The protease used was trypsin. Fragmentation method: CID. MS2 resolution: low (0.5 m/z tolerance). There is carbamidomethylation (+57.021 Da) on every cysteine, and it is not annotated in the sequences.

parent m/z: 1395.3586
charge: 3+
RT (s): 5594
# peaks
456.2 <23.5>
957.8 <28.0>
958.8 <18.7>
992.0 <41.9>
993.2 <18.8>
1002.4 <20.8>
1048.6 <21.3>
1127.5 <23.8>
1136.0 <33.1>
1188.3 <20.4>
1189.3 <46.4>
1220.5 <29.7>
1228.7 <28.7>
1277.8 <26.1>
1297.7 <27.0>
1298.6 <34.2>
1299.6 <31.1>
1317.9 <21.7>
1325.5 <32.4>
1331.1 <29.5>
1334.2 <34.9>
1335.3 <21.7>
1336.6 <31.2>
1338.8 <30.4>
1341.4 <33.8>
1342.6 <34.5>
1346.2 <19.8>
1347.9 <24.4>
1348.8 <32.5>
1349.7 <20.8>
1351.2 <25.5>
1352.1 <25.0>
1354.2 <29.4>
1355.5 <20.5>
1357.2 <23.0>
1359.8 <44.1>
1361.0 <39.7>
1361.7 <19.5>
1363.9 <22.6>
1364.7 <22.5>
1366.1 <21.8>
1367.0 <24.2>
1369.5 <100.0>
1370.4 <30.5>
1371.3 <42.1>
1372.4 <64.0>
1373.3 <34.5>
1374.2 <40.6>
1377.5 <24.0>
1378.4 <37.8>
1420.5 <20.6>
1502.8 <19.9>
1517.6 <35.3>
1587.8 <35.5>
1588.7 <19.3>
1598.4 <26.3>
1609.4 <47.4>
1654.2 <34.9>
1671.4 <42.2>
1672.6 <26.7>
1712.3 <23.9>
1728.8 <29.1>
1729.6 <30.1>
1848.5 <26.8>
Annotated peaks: no ion series assigned
Peptide matches: no peptide assigned
Precursor neutral mass: 4183.054 Da